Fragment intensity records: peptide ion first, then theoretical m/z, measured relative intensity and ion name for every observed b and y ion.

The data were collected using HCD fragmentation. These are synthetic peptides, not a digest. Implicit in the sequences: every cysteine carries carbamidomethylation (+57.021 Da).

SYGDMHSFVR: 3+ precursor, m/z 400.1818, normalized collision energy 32
m/z 175.12 abundance 24 ann y1
m/z 251.10 abundance 4 ann b2
m/z 274.19 abundance 6 ann y2
m/z 323.18 abundance 46 ann y5++
m/z 388.70 abundance 17 ann y6++
m/z 421.26 abundance 17 ann y3
m/z 446.21 abundance 6 ann y7++
m/z 474.72 abundance 24 ann y8++
m/z 508.29 abundance 100 ann y4
m/z 556.25 abundance 2 ann y9++
m/z 645.35 abundance 45 ann y5
m/z 776.39 abundance 9 ann y6
m/z 891.41 abundance 2 ann y7
m/z 948.44 abundance 3 ann y8

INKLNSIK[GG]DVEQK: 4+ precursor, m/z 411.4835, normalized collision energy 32
m/z 138.09 abundance 1 ann y2++
m/z 147.11 abundance 33 ann y1
m/z 228.13 abundance 14 ann b2
m/z 252.14 abundance 2 ann y4++
m/z 275.17 abundance 37 ann y2
m/z 335.70 abundance 2 ann b6++
m/z 356.23 abundance 24 ann b3
m/z 392.21 abundance 5 ann y9+++
m/z 404.21 abundance 32 ann y3
m/z 430.73 abundance 10 ann y6++
m/z 456.92 abundance 2 ann b11+++
m/z 469.31 abundance 6 ann b4
m/z 472.60 abundance 11 ann y11+++
m/z 487.27 abundance 3 ann y7++
m/z 503.28 abundance 43 ann y4
m/z 530.79 abundance 8 ann y8++
m/z 583.36 abundance 5 ann b5
m/z 618.31 abundance 100 ann y5
m/z 644.35 abundance 2 ann y10++
m/z 670.39 abundance 33 ann b6
m/z 708.40 abundance 9 ann y11++
m/z 783.47 abundance 3 ann b7
m/z 860.45 abundance 36 ann y6
m/z 973.53 abundance 2 ann y7
m/z 1060.56 abundance 9 ann y8
m/z 1174.61 abundance 4 ann y9

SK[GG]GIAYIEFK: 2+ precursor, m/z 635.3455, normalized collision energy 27
m/z 147.11 abundance 7 ann y1
m/z 294.18 abundance 20 ann y2
m/z 330.18 abundance 22 ann b2
m/z 387.20 abundance 5 ann b3
m/z 423.22 abundance 13 ann y3
m/z 424.24 abundance 2 ann b7++
m/z 500.28 abundance 9 ann b4
m/z 536.31 abundance 9 ann y4
m/z 571.32 abundance 5 ann b5
m/z 591.83 abundance 14 ann y9++
m/z 699.37 abundance 10 ann y5
m/z 734.38 abundance 6 ann b6
m/z 770.41 abundance 30 ann y6
m/z 847.47 abundance 6 ann b7
m/z 883.49 abundance 11 ann y7
m/z 940.51 abundance 100 ann y8
m/z 976.51 abundance 9 ann b8
m/z 1123.58 abundance 4 ann b9

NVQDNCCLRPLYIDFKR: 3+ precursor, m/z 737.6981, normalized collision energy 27
m/z 175.12 abundance 9 ann y1
m/z 214.12 abundance 24 ann b2
m/z 342.18 abundance 6 ann b3
m/z 450.28 abundance 8 ann y3
m/z 457.20 abundance 1 ann b4
m/z 526.30 abundance 2 ann y8++
m/z 565.31 abundance 1 ann y4
m/z 580.75 abundance 1 ann b9++
m/z 604.35 abundance 8 ann y9++
m/z 660.89 abundance 2 ann y10++
m/z 678.39 abundance 2 ann y5
m/z 740.91 abundance 6 ann y11++
m/z 820.92 abundance 7 ann y12++
m/z 841.46 abundance 2 ann y6
m/z 877.95 abundance 21 ann y13++
m/z 935.46 abundance 48 ann y14++
m/z 999.49 abundance 100 ann y15++
m/z 1049.02 abundance 1 ann y16++
m/z 1051.59 abundance 7 ann y8

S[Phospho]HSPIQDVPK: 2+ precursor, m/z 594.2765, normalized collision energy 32
m/z 147.11 abundance 10 ann y1
m/z 244.17 abundance 100 ann y2
m/z 305.06 abundance 19 ann b2
m/z 343.23 abundance 14 ann y3
m/z 392.10 abundance 9 ann b3
m/z 458.26 abundance 2 ann y4
m/z 586.32 abundance 4 ann y5
m/z 602.23 abundance 3 ann b5
m/z 699.40 abundance 2 ann y6
m/z 796.46 abundance 25 ann y7
m/z 845.32 abundance 6 ann b7
m/z 883.49 abundance 20 ann y8
m/z 944.39 abundance 5 ann b8

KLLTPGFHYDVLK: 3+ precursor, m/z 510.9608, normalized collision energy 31
m/z 147.11 abundance 34 ann y1
m/z 242.19 abundance 9 ann b2
m/z 260.20 abundance 12 ann y2
m/z 355.27 abundance 3 ann b3
m/z 359.27 abundance 12 ann y3
m/z 387.71 abundance 13 ann y6++
m/z 447.76 abundance 7 ann b8++
m/z 456.32 abundance 5 ann b4
m/z 461.25 abundance 3 ann y7++
m/z 474.29 abundance 4 ann y4
m/z 489.76 abundance 5 ann y8++
m/z 538.28 abundance 100 ann y9++
m/z 586.81 abundance 27 ann b10++
m/z 588.81 abundance 27 ann y10++
m/z 610.39 abundance 4 ann b6
m/z 636.34 abundance 18 ann b11++
m/z 637.36 abundance 29 ann y5
m/z 645.35 abundance 7 ann y11++
m/z 692.88 abundance 5 ann b12++
m/z 701.89 abundance 9 ann y12++
m/z 757.46 abundance 7 ann b7
m/z 774.41 abundance 12 ann y6
m/z 894.52 abundance 1 ann b8
m/z 921.48 abundance 3 ann y7
m/z 978.50 abundance 5 ann y8
m/z 1075.56 abundance 25 ann y9
m/z 1176.60 abundance 4 ann y10

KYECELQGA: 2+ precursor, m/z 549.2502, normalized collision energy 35
m/z 147.08 abundance 100 ann y2
m/z 275.14 abundance 14 ann y3
m/z 292.17 abundance 8 ann b2
m/z 355.64 abundance 7 ann b5++
m/z 388.22 abundance 2 ann y4
m/z 412.19 abundance 1 ann b6++
m/z 421.21 abundance 16 ann b3
m/z 504.73 abundance 3 ann b8++
m/z 581.24 abundance 12 ann b4
m/z 710.28 abundance 45 ann b5
m/z 806.33 abundance 3 ann y7
m/z 823.37 abundance 26 ann b6
m/z 951.42 abundance 9 ann b7
m/z 1008.45 abundance 1 ann b8

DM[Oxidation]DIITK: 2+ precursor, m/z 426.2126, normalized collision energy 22
m/z 147.11 abundance 29 ann y1
m/z 248.16 abundance 46 ann y2
m/z 263.07 abundance 29 ann b2
m/z 361.24 abundance 29 ann y3
m/z 368.70 abundance 18 ann y6++
m/z 378.10 abundance 20 ann b3
m/z 474.33 abundance 19 ann y4
m/z 491.18 abundance 23 ann b4
m/z 589.36 abundance 100 ann y5
m/z 604.26 abundance 8 ann b5
m/z 705.31 abundance 6 ann b6
m/z 736.39 abundance 4 ann y6

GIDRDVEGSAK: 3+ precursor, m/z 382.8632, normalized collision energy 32
m/z 147.11 abundance 74 ann y1
m/z 171.11 abundance 15 ann b2
m/z 218.15 abundance 40 ann y2
m/z 279.14 abundance 2 ann b5++
m/z 305.18 abundance 16 ann y3
m/z 362.20 abundance 53 ann y4
m/z 431.22 abundance 27 ann y8++
m/z 442.24 abundance 5 ann b4
m/z 488.74 abundance 100 ann y9++
m/z 491.25 abundance 27 ann y5
m/z 545.28 abundance 2 ann y10++
m/z 557.27 abundance 45 ann b5
m/z 590.31 abundance 5 ann y6
m/z 656.34 abundance 12 ann b6
m/z 705.34 abundance 5 ann y7

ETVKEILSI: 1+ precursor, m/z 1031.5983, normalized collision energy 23
m/z 330.17 abundance 3 ann b3
m/z 458.26 abundance 9 ann b4
m/z 587.30 abundance 25 ann b5
m/z 700.39 abundance 70 ann b6
m/z 702.44 abundance 13 ann y6
m/z 801.51 abundance 4 ann y7
m/z 813.47 abundance 100 ann b7
m/z 900.50 abundance 54 ann b8

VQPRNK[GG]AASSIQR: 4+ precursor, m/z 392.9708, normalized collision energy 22
m/z 152.09 abundance 1 ann y2++
m/z 175.12 abundance 5 ann y1
m/z 208.63 abundance 6 ann y3++
m/z 228.13 abundance 55 ann b2
m/z 252.15 abundance 5 ann y4++
m/z 295.67 abundance 5 ann y5++
m/z 303.18 abundance 82 ann y2
m/z 303.51 abundance 2 ann b7+++
m/z 327.19 abundance 10 ann b8+++
m/z 331.19 abundance 2 ann y6++
m/z 356.20 abundance 2 ann b9+++
m/z 385.21 abundance 3 ann b10+++
m/z 416.26 abundance 33 ann y3
m/z 422.90 abundance 3 ann b11+++
m/z 447.92 abundance 100 ann y11+++
m/z 490.28 abundance 4 ann b8++
m/z 490.60 abundance 3 ann y12+++
m/z 503.29 abundance 30 ann y4
m/z 533.79 abundance 2 ann b9++
m/z 544.79 abundance 1 ann y9++
m/z 577.31 abundance 9 ann b10++
m/z 590.33 abundance 35 ann y5
m/z 622.84 abundance 1 ann y10++
m/z 661.36 abundance 18 ann y6
m/z 732.40 abundance 5 ann y7

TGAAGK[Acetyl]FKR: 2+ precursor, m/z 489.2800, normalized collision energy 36
m/z 159.08 abundance 88 ann b2
m/z 175.12 abundance 28 ann y1
m/z 230.11 abundance 56 ann b3
m/z 301.15 abundance 6 ann b4
m/z 303.21 abundance 10 ann y2
m/z 310.70 abundance 6 ann y4++
m/z 339.21 abundance 32 ann y5++
m/z 374.73 abundance 53 ann y6++
m/z 410.25 abundance 25 ann y7++
m/z 438.76 abundance 30 ann y8++
m/z 450.28 abundance 28 ann y3
m/z 620.39 abundance 13 ann y4
m/z 677.41 abundance 100 ann y5
m/z 748.45 abundance 91 ann y6
m/z 819.48 abundance 36 ann y7
m/z 876.51 abundance 25 ann y8

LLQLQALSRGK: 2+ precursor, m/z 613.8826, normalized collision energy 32
m/z 147.11 abundance 17 ann y1
m/z 227.18 abundance 33 ann b2
m/z 355.23 abundance 67 ann b3
m/z 360.24 abundance 6 ann y3
m/z 447.27 abundance 22 ann y4
m/z 468.32 abundance 11 ann b4
m/z 500.80 abundance 33 ann y9++
m/z 557.34 abundance 33 ann y10++
m/z 560.35 abundance 33 ann y5
m/z 631.39 abundance 72 ann y6
m/z 759.45 abundance 100 ann y7
m/z 872.53 abundance 89 ann y8
m/z 1000.59 abundance 56 ann y9

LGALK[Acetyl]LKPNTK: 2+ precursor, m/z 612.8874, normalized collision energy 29
m/z 147.11 abundance 18 ann y1
m/z 171.11 abundance 22 ann b2
m/z 242.15 abundance 58 ann b3
m/z 248.16 abundance 13 ann y2
m/z 355.23 abundance 21 ann b4
m/z 362.20 abundance 3 ann y3
m/z 435.77 abundance 29 ann y7++
m/z 459.26 abundance 100 ann y4
m/z 492.32 abundance 65 ann y8++
m/z 525.34 abundance 46 ann b5
m/z 527.83 abundance 61 ann y9++
m/z 556.35 abundance 86 ann y10++
m/z 587.35 abundance 57 ann y5
m/z 638.42 abundance 27 ann b6
m/z 700.44 abundance 79 ann y6
m/z 766.52 abundance 13 ann b7
m/z 870.54 abundance 77 ann y7
m/z 977.61 abundance 8 ann b9
m/z 983.62 abundance 20 ann y8
m/z 1054.66 abundance 8 ann y9
m/z 1078.66 abundance 10 ann b10
m/z 1111.68 abundance 11 ann y10